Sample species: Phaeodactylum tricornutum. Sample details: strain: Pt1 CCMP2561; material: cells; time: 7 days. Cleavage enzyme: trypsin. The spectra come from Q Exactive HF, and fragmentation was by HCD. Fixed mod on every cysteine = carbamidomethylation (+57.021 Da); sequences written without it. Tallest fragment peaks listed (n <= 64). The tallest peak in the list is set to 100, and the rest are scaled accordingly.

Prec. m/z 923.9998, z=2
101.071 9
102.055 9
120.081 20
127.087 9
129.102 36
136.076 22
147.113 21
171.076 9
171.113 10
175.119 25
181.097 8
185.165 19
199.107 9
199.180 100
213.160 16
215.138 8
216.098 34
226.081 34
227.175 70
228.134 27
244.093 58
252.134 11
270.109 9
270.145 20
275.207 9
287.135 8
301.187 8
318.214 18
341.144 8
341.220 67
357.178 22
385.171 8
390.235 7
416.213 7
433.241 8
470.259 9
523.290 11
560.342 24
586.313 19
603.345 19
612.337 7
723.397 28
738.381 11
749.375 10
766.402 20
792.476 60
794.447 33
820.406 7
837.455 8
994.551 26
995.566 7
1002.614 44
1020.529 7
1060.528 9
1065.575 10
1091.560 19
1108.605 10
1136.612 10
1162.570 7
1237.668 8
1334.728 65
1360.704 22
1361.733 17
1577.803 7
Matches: not identified
Measured neutral mass: 1845.985 Da